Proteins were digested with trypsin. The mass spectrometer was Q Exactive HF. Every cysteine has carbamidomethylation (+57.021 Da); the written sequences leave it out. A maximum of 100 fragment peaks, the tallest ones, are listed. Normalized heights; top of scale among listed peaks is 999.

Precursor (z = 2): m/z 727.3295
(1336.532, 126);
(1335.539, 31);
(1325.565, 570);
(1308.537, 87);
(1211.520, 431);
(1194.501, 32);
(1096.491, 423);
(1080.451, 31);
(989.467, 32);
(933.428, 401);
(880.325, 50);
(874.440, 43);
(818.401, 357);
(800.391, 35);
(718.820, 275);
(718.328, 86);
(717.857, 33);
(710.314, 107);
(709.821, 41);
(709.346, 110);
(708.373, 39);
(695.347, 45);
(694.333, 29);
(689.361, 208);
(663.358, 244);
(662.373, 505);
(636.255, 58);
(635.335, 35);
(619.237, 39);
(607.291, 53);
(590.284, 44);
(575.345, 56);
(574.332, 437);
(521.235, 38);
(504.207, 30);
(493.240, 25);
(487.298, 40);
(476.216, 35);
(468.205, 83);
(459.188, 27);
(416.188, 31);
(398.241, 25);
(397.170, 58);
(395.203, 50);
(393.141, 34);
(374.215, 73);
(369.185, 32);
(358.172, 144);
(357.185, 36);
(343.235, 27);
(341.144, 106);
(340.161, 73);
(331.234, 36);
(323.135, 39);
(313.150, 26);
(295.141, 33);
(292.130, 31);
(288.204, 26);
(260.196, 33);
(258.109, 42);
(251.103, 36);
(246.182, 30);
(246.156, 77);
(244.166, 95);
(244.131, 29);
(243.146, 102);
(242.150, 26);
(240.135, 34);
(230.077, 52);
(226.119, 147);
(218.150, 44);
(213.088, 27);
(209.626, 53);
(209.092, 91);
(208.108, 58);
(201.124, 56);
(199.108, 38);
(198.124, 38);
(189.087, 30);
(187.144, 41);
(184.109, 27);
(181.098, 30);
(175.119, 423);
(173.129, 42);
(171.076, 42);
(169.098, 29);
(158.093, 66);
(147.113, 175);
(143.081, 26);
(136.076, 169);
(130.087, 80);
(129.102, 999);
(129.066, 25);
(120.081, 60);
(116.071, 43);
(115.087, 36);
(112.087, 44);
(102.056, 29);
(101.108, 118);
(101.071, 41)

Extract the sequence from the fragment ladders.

The precursor, m/z 727.3295 with charge state 2+, has neutral mass 1452.644 Da.

y-ion ladder, read starting at the C-terminus, from H2O plus a proton (19.018):
y1 175.119: +156.101 = R
y2 246.156: +71.037 = A
y3 374.215: +128.059 = Q
y4 487.298: +113.083 = L/I
y5 574.332: +87.034 = S
y6 689.361: +115.029 = D
y7 818.401: +129.040 = E
y8 933.428: +115.027 = D
y9 1096.491: +163.063 = Y
y10 1211.520: +115.029 = D
y11 1325.565: +114.045 = N
Whole peptide (MH+) minus the last y ion: 128.09 = K

Reading the b ions from the N-terminus, with a proton (1.007) as the start:
b2 243.146: +242.139 = a gap that may be E + L/I, or K + N (this step gives no order)
b3 358.172: +115.026 = D
b4 521.235: +163.063 = Y
b? 880.325: +359.090 = a stretch that the mass alone does not identify
b? 1080.451: +200.126 = a gap that may be L/I + S, or T + V (this step gives no order)
Step from the last b ion to MH+ less water: 355.19 = a stretch that the mass alone does not identify

Peptide: KNDYDEDSLQAR | calculated mass: 1452.648 Da. Note that the steps do not separate L from I.

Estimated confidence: almost certain
Fragment matches: 175.119 is y1, 246.156 is y2, 374.215 is y3, 487.298 is y4, 574.332 is y5, 689.361 is y6, 818.401 is y7, 933.428 is y8, 1096.491 is y9, 1211.520 is y10, 1325.565 is y11, 243.146 is b2, 358.172 is b3, 521.235 is b4, 880.325 is b7, 1080.451 is b9, 158.093 is y1-NH3, 357.185 is y3-NH3, 800.391 is y7-H2O, 1194.501 is y10-NH3, 1308.537 is y11-NH3, 226.119 is b2-NH3, 340.161 is b3-H2O, 341.144 is b3-NH3, 504.207 is b4-NH3, 619.237 is b5-NH3, 101.108 is a1, 493.240 is a4, 718.328 is precursor-H2O^2, 718.820 is precursor-NH3^2, 173.129 is int SL-CO, 201.124 is int SL, 230.077 is int ND, 242.150 is int LQ, 393.141 is int NDY, 101.071 is Imm-Q, 102.056 is Imm-E, 112.087 is Imm-R-NH3, 136.076 is Imm-Y